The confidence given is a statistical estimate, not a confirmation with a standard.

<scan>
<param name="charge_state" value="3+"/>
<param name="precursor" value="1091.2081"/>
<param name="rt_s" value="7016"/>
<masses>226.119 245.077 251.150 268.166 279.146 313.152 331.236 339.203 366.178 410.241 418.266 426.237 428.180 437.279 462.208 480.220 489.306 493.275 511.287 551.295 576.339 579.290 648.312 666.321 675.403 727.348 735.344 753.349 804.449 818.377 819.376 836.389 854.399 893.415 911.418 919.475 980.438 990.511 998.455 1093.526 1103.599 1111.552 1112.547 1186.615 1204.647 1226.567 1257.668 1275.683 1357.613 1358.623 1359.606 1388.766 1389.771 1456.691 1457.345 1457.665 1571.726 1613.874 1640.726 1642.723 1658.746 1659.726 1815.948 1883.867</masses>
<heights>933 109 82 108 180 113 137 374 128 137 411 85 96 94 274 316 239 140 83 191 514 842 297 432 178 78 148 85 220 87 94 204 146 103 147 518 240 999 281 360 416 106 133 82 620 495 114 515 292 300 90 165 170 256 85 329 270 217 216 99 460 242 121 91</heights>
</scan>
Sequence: HLS[+27.9949]NVSSTGSIDMVDSPQLATLADEVSASLAK, probability 50% / [+27.9949]-HLSNVSSTGSIDMVDSPQLATLADEVSASLAK, probability 25% / something unlisted, probability 25%
Measured neutral mass: 3270.602 Da
Identified fragments for the leading candidate: 331.236 = y3; 418.266 = y4; 489.306 = y5; 576.339 = y6; 675.403 = y7; 804.449 = y8; 919.475 = y9; 990.511 = y10; 1103.599 = y11; 1204.647 = y12; 1275.683 = y13; 1388.766 = y14; 1613.874 = y16; 1815.948 = y18; 251.150 = b2; 366.178 = b3; 480.220 = b4; 579.290 = b5; 666.321 = b6; 753.349 = b7; 854.399 = b8; 911.418 = b9; 998.455 = b10; 1111.552 = b11; 1226.567 = b12; 1357.613 = b13; 1456.691 = b14; 1571.726 = b15; 1658.746 = b16; 1883.867 = b18; 1186.615 = y12-H2O; 1257.668 = y13-H2O; 462.208 = b4-H2O; 648.312 = b6-H2O; 735.344 = b7-H2O; 836.389 = b8-H2O; 893.415 = b9-H2O; 980.438 = b10-H2O; 1093.526 = b11-H2O; 1640.726 = b16-H2O; 551.295 = a5; 226.119 = int PQ; 245.077 = int DE; 313.152 = int SPQ; 339.203 = int PQL; 410.241 = int PQLA; 426.237 = int SPQL; 428.180 = int DSPQ; 511.287 = int PQLAT; 1112.547 = b11 iso1; 1358.623 = b13 iso1; 1389.771 = y14 iso1

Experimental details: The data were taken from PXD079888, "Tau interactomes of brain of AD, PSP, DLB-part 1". This sample is of Homo sapiens origin. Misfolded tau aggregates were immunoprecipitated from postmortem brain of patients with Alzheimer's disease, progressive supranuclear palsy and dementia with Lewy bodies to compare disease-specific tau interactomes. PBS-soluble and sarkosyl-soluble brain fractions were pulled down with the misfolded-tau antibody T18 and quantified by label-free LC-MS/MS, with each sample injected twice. The sample: material: postmortem brain; clinical group: dementia with Lewy bodies; treatment: pull-down with T18 anti-misfolded tau antibody. Digested with trypsin. Instrument: Q Exactive, HCD.